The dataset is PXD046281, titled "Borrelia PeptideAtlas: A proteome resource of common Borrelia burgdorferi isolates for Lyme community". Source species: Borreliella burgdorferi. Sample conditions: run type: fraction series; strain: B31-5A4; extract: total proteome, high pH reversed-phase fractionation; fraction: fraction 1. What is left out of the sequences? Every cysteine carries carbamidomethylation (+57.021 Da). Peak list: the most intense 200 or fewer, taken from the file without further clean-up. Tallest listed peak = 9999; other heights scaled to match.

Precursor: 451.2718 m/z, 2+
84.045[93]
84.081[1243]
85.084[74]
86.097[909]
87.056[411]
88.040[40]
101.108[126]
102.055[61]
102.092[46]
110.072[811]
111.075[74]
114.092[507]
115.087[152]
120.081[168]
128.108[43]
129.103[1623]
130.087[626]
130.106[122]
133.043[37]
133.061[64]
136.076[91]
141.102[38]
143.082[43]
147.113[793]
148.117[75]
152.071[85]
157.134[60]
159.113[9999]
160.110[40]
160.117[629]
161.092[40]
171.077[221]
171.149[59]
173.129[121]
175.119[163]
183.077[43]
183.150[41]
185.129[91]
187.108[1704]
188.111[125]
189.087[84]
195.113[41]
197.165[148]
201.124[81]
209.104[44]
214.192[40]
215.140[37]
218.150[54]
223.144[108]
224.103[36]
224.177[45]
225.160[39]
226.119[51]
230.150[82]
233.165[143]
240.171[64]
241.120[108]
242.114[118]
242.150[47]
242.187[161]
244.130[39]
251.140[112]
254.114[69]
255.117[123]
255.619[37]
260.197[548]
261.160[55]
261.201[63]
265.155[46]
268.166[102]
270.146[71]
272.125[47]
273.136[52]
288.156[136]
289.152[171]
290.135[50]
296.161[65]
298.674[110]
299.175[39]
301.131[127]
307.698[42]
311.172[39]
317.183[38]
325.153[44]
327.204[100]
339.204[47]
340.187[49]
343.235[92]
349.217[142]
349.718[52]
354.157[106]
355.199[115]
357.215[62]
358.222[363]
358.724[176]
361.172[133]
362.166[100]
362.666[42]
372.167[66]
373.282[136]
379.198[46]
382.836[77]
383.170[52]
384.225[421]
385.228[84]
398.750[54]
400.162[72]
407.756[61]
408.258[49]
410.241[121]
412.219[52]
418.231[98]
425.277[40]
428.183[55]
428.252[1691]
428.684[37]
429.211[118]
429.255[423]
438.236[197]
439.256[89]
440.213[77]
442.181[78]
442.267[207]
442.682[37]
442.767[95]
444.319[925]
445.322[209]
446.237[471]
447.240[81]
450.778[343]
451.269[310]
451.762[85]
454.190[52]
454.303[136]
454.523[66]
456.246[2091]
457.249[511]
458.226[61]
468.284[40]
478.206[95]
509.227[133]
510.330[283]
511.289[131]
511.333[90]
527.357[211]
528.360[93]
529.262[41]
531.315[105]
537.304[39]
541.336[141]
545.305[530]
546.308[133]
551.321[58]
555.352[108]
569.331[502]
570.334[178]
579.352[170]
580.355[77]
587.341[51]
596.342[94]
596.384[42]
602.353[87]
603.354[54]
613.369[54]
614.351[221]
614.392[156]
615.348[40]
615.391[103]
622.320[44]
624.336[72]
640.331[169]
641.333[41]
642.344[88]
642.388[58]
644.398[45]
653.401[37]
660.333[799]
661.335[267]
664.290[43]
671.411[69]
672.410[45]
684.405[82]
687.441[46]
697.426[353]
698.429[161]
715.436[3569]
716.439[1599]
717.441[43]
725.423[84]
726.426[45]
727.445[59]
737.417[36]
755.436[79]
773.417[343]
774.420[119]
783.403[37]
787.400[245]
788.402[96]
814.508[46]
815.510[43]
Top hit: no confident match